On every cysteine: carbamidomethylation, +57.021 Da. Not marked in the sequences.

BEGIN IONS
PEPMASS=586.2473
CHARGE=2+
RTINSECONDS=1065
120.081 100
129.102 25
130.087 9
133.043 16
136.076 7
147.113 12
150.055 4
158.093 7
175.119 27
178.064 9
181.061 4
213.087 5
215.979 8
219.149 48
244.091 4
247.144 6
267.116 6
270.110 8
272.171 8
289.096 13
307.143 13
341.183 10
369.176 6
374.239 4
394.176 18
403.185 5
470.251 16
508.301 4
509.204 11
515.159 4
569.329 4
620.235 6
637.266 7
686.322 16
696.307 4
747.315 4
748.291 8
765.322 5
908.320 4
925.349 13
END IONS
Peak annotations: y1 +K = 147.113, y2 +C = 307.143, y3 +S = 394.176, y4 +D = 509.204, y5 +Q = 637.266, y6 +Q = 765.322, y7 +C = 925.349, b2 +FV = 247.144, y1-H2O = 129.102, y1-NH3 = 130.087, y5-NH3 = 620.235, y6-H2O = 747.315, y6-NH3 = 748.291, y7-NH3 = 908.320, a2 = 219.149, internal CQ = 289.096, F immonium = 120.081, C(cam) immonium = 133.043
Suggested sequence: FVCQQDSCK
Confidence: 99%
Precursor error: +0.2 ppm; Explained intensity: 65%; Protein's organism: Proteus mirabilis; Precursor neutral mass: 1170.480 Da; Residues the ladder does not order: F1-V2

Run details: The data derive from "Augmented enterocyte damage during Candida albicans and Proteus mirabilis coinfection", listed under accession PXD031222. The study covers Candida albicans and Proteus mirabilis HI4320. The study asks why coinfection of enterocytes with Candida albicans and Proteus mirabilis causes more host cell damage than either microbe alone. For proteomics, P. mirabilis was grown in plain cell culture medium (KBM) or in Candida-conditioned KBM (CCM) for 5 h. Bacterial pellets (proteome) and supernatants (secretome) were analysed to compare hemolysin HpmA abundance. Protease: trypsin. Data acquired on Q Exactive HF.